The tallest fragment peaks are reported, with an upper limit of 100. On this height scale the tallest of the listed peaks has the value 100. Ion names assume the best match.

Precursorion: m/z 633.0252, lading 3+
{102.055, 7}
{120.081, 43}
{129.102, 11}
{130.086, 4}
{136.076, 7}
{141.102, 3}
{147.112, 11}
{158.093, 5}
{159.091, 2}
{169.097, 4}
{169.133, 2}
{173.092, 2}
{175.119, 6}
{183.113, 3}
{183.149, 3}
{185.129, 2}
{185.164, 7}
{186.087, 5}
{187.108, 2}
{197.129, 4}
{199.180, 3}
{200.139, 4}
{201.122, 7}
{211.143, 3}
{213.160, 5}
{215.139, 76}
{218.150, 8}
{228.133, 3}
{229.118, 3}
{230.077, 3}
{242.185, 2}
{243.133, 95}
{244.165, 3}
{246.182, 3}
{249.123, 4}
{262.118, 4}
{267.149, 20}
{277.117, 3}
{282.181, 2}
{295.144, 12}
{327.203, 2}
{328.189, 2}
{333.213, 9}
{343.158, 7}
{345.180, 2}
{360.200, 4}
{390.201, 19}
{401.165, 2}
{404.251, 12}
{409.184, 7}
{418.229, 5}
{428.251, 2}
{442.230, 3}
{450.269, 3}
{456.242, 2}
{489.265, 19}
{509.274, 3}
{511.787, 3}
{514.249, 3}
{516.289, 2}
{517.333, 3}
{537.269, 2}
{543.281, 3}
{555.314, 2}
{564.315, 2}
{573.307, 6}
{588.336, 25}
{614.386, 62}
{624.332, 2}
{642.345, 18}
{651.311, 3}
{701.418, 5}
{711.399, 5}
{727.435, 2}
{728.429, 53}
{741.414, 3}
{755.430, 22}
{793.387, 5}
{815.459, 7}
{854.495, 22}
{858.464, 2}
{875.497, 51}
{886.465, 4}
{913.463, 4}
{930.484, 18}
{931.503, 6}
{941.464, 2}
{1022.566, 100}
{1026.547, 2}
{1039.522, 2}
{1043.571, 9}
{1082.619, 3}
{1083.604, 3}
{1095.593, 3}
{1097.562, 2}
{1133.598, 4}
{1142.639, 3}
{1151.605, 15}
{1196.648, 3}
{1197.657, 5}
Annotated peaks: 147.11 is y1 +K | 218.15 is y2 +A | 418.23 is y4 +AE | 489.27 is y5 +A | 588.34 is y6 +V | 701.42 is y7 +L | 815.46 is y8 +N | 930.48 is y9 +D | 1043.57 is y10 +I | 1142.64 is y11 +V | 242.19 is b2 +IK | 428.25 is b4 +AD | 543.28 is b5 +D | 642.35 is b6 +V | 755.43 is b7 +I | 854.50 is b8 +V | 1196.65 is b11 +IDN | 129.10 is y1-H2O | 130.09 is y1-NH3 | 200.14 is y2-H2O | 201.12 is y2-NH3 | 913.46 is y9-NH3 | 1026.55 is y10-NH3 | 624.33 is b6-H2O | 727.44 is a7 | 327.20 is NLV internal | 328.19 is DVI internal | 343.16 is IDN internal | 401.17 is ADDV internal | 442.23 is VIDN internal | 456.24 is IDNL internal | 102.06 is Imm-E | 1197.66 is b11 iso1
Sequences that fit:
1) IKADDVIVIDNLVAAEAK (99%)
Modifications: none
Calculated mass: 1896.0568 Da
Precursor mass error: -1.6 ppm
Bonds covered: 14 of 17
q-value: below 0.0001
Measured neutral mass: 1896.054 Da
Likely also present: LEFFNPIASVK (2+), giving 243.13 is b2 | 246.18 is y2 | 333.21 is y3 | 390.20 is b3 | 404.25 is y4 | 517.33 is y5 | 537.27 is b4 | 614.39 is y6 | 651.31 is b5 | 728.43 is y7 | 875.50 is y8 | 1022.57 is y9 | 1151.61 is y10

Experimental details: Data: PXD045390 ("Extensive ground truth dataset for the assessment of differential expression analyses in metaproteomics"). Proteolytic enzyme: trypsin. Run on Orbitrap Exploris 480, fragmented with HCD.